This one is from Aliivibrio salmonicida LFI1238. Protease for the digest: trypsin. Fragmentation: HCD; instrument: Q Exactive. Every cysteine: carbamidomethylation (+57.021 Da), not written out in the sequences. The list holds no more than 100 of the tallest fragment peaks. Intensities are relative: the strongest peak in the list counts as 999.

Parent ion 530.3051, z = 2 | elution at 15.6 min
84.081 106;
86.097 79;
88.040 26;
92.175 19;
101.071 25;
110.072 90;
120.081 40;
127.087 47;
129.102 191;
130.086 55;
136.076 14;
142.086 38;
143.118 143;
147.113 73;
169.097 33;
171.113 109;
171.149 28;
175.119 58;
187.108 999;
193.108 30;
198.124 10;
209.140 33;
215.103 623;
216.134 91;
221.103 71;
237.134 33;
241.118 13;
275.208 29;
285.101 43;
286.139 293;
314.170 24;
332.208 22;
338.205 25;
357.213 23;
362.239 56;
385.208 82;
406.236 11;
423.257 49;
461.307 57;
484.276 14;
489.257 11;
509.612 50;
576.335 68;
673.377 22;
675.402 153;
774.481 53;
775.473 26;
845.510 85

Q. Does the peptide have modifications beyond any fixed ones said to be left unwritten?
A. Nope.

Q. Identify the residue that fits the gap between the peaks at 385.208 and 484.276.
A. Gap 99.068: valine (V), residue mass 99.068.

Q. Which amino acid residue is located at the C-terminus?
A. K (lysine).

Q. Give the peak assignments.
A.
147.113 y1 +K
275.208 y2 +K
362.239 y3 +S
461.307 y4 +V
576.335 y5 +D
675.402 y6 +V
338.205 y6 2+
845.510 y8 +AV
423.257 y8 2+
215.103 b2 +DV
286.139 b3 +A
385.208 b4 +V
484.276 b5 +V
129.102 y1-H2O
130.086 y1-NH3
88.040 a1
187.108 a2
357.213 a4
143.118 int(VA-CO)
171.113 int(VA)
198.124 int(SK-H2O)
216.134 int(SK)
314.170 int(VVD)
84.081 Imm-K-NH3

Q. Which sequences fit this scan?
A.
  DVAVVDVSKK: very high, 99%